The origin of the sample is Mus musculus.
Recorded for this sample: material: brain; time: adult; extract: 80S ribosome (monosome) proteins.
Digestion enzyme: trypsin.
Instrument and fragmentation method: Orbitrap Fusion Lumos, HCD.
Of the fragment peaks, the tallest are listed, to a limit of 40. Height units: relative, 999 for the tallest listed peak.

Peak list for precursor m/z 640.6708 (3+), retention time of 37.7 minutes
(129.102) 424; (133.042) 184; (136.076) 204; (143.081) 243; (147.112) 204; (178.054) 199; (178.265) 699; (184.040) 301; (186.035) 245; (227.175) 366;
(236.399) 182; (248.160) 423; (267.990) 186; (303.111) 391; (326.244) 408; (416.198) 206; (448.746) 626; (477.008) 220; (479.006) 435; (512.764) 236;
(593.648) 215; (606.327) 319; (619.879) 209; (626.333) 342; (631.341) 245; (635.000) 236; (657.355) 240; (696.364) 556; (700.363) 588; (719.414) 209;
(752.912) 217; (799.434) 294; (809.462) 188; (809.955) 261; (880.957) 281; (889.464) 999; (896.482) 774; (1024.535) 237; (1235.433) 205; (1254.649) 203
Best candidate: [+43.0058]-VC[+57.0215]LLHEKTPVSEHVTK
Est. probability: 85%
Lower-ranked matches: none of these - 15%
PTMs: carbamylation on the N-terminus and carbamidomethylation on C2; Molecular formula: C83H138N24O26S; Calculated monoisotopic mass: 1918.9935 Da; Explained intensity: 60%; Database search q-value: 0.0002; Taxon: Mus musculus; Precursor neutral mass: 1918.991 Da
Peak annotations:
129.102 y1-H2O
133.042 imm. C(cam)
143.081 b1
147.112 y1
227.175 int. LL
248.160 y2
303.111 b2
416.198 b3
448.746 y8 2+
512.764 b8 2+
635.000 p-NH3 3+
696.364 y12 2+
700.363 y6
752.912 y13 2+
799.434 y7
809.462 y14 2+
880.957 y15-NH3 2+
889.464 y15 2+
896.482 y8
1024.535 b8
1254.649 y11